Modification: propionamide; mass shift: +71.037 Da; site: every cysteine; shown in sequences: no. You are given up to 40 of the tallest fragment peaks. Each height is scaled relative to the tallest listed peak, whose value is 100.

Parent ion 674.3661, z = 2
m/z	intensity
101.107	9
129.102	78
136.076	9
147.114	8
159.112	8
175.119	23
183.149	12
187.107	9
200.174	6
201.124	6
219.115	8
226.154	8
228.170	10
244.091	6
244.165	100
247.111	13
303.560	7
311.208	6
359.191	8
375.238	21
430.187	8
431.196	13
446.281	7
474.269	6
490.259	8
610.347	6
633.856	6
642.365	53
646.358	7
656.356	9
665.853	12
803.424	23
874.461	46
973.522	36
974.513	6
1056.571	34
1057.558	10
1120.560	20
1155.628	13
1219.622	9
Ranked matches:
- KVM[+15.9949]VAEALDISR, 99%
Elemental formula: C57H102N16O19S
Theoretical neutral mass: 1346.7228 Da
Matched intensity: 51%
Cleavages seen: 8 of 11
Measured neutral mass: 1346.718 Da
Residues the ladder does not order: E6-L8, I10-S11
Peak assignments: y1 (175.119) | y3 (375.238) | y4 (490.259) | y7 (803.424) | y8 (874.461) | y9 (973.522) | y10 (1120.560) | y11 (1219.622) | b2 (228.170) | b4 (474.269) | y10-CH4SO (1056.571) | b3-CH4SO (311.208) | b6-H2O (656.356) | b11-H2O (1155.628) | a1 (101.107) | a2 (200.174) | a4 (446.281) | precursor-CH4SO 2+ (642.365) | precursor-NH3 2+ (665.853)

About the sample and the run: Taxon: Bos taurus. Sample conditions: strain: German Holstein; material: kidney cortex and medulla; medium: total mixed ration, 15% crude protein. The peptides result from digestion with trypsin. The experiment used Q Exactive HF as its mass spectrometer.